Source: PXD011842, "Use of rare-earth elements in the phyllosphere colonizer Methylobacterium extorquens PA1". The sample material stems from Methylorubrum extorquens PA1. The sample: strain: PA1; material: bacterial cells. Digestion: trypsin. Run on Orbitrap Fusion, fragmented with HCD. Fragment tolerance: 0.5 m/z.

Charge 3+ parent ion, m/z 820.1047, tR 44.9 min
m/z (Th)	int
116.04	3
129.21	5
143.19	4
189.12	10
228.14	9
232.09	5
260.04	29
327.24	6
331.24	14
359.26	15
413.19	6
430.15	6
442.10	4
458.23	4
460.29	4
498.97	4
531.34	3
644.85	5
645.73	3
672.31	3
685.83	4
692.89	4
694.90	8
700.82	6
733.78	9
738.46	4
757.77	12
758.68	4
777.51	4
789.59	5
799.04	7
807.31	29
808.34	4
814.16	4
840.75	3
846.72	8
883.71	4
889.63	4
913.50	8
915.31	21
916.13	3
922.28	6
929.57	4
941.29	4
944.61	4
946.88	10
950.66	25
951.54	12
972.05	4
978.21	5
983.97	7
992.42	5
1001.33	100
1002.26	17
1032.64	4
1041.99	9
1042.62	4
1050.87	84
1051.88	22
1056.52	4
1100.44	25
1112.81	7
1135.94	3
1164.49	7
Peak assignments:
- 189.12: b_2+
- 232.09: a_3+
- 260.04: b_3+
- 331.24: a_4+
- 359.26: b_4+
- 733.78: y_21+++
- 757.77: y_14++ or y_22+++
- 807.31: y_15++
- 915.31: y_17++
- 950.66: y_18++
- 1001.33: y_19++
- 1041.99: y_20-H2O++ or y_20-NH3++
- 1050.87: y_20++
- 1100.44: y_21++
- 1135.94: y_22++
- 1164.49: y_23++
Likeliest peptide: MGAVVTATDVRPATKEQVESLGAK, 0.99
Mods: none | Precursor mass error: +1.0 ppm | Measured neutral mass: 2457.292 Da | Order taken from the database: T8-D9, V10-K24